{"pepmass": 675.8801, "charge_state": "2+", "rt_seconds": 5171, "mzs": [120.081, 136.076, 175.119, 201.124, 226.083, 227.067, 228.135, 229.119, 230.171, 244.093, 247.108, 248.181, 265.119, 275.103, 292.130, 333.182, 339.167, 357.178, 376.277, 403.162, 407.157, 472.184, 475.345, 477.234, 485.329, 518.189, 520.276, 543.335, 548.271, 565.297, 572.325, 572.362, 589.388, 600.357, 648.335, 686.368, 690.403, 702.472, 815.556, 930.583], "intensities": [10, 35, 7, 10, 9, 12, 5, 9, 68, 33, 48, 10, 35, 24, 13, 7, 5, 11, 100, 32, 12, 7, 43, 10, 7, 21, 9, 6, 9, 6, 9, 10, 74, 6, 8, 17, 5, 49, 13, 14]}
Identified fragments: 136.076 -> imm. Y, 201.124 -> internal-DL-28, 228.135 -> internal-LN, 229.119 -> internal-DL, 230.171 -> intact tag, 244.093 -> internal-QD, 265.119 -> a(2), 275.103 -> b(2)-18, 292.130 -> internal-YQ, 357.178 -> internal-QDL, 376.277 -> y(1), 403.162 -> b(3)-18, 407.157 -> internal-YQD, 475.345 -> y(2), 518.189 -> b(4)-18, 572.362 -> y(3)-17, 589.388 -> y(3), 702.472 -> y(4), 815.556 -> y(5), 930.583 -> y(6)
Proposed sequence: EYQDLLNVK[+229.1629] (confidence 0.99)
Modifications: a TMT 6/10/11-plex tag on K9 | Chemical formula: C58[13C]4H100N13[15N]O19 | Calculated mass: 1349.7394 Da | Explained intensity: 75% | Backbone bonds with an ion: 6 of 8 | Precursor neutral mass: 1349.746 Da | Order not fixed by the main ion series: E1-Q3

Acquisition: The sample was prepared from Mus musculus. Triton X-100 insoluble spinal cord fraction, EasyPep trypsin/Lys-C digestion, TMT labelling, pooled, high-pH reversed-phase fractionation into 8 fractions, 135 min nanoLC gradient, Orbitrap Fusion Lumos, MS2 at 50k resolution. Conditions of this sample: material: spinal cord, Triton X-100 insoluble fraction; extract: 0.5% Triton X-100 insoluble fraction. Cleavage enzyme: trypsin. The instrument in this experiment was Orbitrap Fusion Lumos.